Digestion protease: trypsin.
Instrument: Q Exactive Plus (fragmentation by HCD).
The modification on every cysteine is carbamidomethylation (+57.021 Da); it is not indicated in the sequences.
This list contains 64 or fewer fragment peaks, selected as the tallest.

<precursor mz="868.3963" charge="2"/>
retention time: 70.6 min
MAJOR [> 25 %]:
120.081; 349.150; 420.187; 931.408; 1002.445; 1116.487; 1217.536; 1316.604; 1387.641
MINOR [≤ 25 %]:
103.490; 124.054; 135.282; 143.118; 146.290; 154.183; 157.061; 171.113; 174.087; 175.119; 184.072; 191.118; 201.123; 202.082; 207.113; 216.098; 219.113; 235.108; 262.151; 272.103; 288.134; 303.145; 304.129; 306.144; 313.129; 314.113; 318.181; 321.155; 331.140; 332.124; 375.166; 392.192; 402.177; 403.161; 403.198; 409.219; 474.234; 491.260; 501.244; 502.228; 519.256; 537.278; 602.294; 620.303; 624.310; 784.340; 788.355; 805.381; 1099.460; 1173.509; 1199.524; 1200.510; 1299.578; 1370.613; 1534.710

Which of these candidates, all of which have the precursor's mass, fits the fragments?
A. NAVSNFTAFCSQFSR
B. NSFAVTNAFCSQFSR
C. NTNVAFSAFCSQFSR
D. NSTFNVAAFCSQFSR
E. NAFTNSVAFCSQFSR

B = NSFAVTNAFCSQFSR.

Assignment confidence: 99%
Assignments: 120.081 is immonium F, 143.118 is int. AV-CO, 171.113 is int. AV, 174.087 is a(2), 175.119 is y(1), 184.072 is b(2)-H2O, 191.118 is int. FA-CO, 201.123 is int. VT, 202.082 is b(2), 207.113 is int. SF-CO, 216.098 is int. TN, 219.113 is int. FA, 235.108 is int. SF, 262.151 is y(2), 288.134 is int. SFA-H2O, 306.144 is int. SFA, 318.181 is int. FAV, 321.155 is a(3), 331.140 is b(3)-H2O, 332.124 is b(3)-NH3, 349.150 is b(3), 392.192 is y(3)-NH3, 402.177 is b(4)-H2O, 403.161 is b(4)-NH3, 409.219 is y(3), 420.187 is b(4), 491.260 is a(5), 501.244 is b(5)-H2O, 502.228 is b(5)-NH3, 519.256 is b(5), 537.278 is y(4), 602.294 is b(6)-H2O, 620.303 is b(6), 624.310 is y(5), 784.340 is y(6), 788.355 is b(8)-NH3, 805.381 is b(8), 931.408 is y(7), 1002.445 is y(8), 1099.460 is y(9)-NH3, 1116.487 is y(9), 1199.524 is b(11), 1200.510 is y(10)-NH3, 1217.536 is y(10), 1299.578 is y(11)-NH3, 1316.604 is y(11), 1370.613 is y(12)-NH3, 1387.641 is y(12), 1534.710 is y(13)